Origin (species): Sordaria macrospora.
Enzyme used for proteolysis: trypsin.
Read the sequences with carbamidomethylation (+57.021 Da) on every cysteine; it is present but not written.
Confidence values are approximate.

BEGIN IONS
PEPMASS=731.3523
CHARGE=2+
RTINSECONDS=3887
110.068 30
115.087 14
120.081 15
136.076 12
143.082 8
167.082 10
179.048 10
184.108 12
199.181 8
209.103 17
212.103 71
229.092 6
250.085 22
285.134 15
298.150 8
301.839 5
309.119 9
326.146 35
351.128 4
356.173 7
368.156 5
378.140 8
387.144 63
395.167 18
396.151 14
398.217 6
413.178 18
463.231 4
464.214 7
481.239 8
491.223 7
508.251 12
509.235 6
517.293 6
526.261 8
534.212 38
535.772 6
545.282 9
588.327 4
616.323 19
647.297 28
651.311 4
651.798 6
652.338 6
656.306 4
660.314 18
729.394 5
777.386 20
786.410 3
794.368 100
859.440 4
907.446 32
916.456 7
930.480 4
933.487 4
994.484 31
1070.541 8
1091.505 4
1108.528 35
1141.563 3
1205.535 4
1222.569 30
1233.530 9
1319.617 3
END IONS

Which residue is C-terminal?
It is cysteine (C).

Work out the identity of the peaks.
179.048 [y1], 250.085 [y2], 387.144 [y3], 534.212 [y4], 647.297 [y5], 794.368 [y6], 907.446 [y7], 994.484 [y8], 1108.528 [y9], 1222.569 [y10], 1319.617 [y11], 660.314 [y11(2+)], 143.082 [b2], 1091.505 [y9-17], 1205.535 [y10-17], 651.798 [y11-17(2+)], 651.311 [b7-17], 115.087 [a2], 184.108 [int. PN-28], 209.103 [int. HA], 212.103 [int. PN], 229.092 [int. NN], 285.134 [int. FH], 326.146 [int. PNN], 356.173 [int. FHA], 398.217 [int. LFH], 413.178 [int. PNNS], 526.261 [int. PNNSI], 120.081 [imm. F]

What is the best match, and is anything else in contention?
AAPNNSIFLFHAC, very strong, 99%